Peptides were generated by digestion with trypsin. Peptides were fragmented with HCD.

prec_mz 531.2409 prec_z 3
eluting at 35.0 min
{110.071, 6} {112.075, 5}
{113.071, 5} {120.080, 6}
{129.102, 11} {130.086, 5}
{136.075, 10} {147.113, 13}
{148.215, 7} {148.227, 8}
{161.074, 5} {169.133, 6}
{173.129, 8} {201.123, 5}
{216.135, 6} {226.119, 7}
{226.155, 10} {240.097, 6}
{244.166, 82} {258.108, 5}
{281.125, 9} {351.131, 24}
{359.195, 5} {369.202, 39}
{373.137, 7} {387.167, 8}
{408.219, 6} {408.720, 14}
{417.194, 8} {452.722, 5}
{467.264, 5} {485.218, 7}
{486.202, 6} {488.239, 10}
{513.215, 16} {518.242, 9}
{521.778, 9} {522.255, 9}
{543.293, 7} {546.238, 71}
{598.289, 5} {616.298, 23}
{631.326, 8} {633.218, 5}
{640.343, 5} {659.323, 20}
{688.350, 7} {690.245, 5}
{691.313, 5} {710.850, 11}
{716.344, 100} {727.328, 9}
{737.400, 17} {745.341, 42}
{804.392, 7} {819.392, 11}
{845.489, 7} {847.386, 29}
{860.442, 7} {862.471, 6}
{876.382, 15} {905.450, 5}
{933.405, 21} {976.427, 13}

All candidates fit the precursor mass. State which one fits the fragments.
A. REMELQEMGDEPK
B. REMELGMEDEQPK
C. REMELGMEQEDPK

The answer is C. Matched b and y ions: 7 for A, 12 for B and 14 for C.

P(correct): 0.99
Marked peaks: 129.102 = y1-H2O | 130.086 = y1-NH3 | 147.113 = y1 | 226.155 = y2-H2O | 240.097 = int(EQ-H2O) | 244.166 = y2 | 258.108 = int(EQ) | 359.195 = y3 | 373.137 = int(QED) | 417.194 = b3 | 488.239 = y4 | 518.242 = a4 | 546.238 = b4 | 598.289 = y5-H2O | 616.298 = y5 | 631.326 = a5 | 659.323 = b5 | 688.350 = a6 | 716.344 = b6 | 727.328 = y6-H2O | 745.341 = y6 | 819.392 = a7 | 847.386 = b7 | 876.382 = y7 | 933.405 = y8 | 976.427 = b8